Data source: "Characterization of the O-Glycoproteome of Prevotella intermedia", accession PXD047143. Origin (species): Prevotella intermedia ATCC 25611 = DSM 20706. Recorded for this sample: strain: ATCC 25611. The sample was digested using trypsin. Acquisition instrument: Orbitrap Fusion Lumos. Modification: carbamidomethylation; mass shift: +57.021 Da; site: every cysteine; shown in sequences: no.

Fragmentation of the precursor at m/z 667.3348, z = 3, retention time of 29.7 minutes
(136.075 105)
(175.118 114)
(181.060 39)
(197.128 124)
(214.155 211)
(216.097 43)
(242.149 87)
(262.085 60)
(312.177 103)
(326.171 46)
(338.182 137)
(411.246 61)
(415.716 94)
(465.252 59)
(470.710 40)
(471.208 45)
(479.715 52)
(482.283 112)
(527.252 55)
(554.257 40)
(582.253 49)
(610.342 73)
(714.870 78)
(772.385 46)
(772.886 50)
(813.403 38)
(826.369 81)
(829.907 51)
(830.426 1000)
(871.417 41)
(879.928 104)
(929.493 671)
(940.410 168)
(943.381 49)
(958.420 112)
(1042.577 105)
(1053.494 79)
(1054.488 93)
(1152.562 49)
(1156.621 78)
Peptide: QLTNDGSQNIVYGQAVHR [confident]
Modifications: none
Monoisotopic mass: 1998.9872 Da
Share of listed intensity explained: 85%
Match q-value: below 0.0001
Source protein: S9 family peptidase (CTM59_08035, A0A2M8TJH4)
Organism: Prevotella intermedia
Precursor neutral mass: 1998.983 Da
Fragment assignments:
136.075 immonium Y
175.118 y1
214.155 a2
216.097 internal TN
242.149 b2
312.177 y2
326.171 b3-NH3
411.246 y3
415.716 y7(2+)
465.252 y8(2+)
482.283 y4
554.257 b5-H2O
610.342 y5
714.870 y13(2+)
772.385 y14(2+)
772.886 y14(2+) M+1
813.403 y7-NH3
826.369 b8-H2O
830.426 y7
871.417 y16-NH3(2+)
879.928 y16(2+)
929.493 y8
940.410 b9-H2O
958.420 b9
1042.577 y9
1053.494 b10-H2O
1054.488 b10-NH3
1152.562 b11-H2O
1156.621 y10